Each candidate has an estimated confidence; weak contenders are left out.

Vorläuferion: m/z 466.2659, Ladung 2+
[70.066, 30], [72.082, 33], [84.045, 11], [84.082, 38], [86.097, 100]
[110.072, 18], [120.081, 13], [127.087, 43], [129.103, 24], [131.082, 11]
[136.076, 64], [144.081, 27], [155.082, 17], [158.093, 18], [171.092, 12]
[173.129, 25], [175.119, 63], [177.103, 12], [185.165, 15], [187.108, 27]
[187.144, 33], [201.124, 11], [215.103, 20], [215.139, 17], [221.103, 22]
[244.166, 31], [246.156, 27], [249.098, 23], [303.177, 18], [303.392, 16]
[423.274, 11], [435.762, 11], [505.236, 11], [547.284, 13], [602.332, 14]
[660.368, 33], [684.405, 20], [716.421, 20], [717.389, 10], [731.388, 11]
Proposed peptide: TLLVSD(cam)AR (prob. 45%); or (cam)-TLLVSDAR (prob. 5%)
The doubt is over which residue is modified.
Neutral mass: 930.517 Da
Labelled peaks (first sequence): {"72.082": "V immonium", "86.097": "L/I immonium", "158.093": "y1-NH3+", "175.119": "y1+", "187.144": "a2+", "215.139": "b2+", "246.156": "y2+", "505.236": "y4+", "717.389": "y6+"}

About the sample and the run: Sample species: Methanococcus maripaludis. The study asks which genes and proteins of the methanogenic archaeon Methanococcus maripaludis respond to selenium supply. Five replicate cultures grown with selenite (culture 0) were serially passaged eight times in selenium-free medium (cultures 1 to 8), and the proteome and transcriptome of selenium-adequate and selenium-depleted cells were compared. Selenium sources and putative transporter mutants were further tested with a reporter strain. Sample conditions: strain: JJ (DSM 2067); genome: CP026606; material: cells; medium: McSe medium. Protease used: trypsin. The spectra come from Q Exactive, and fragmentation was by HCD.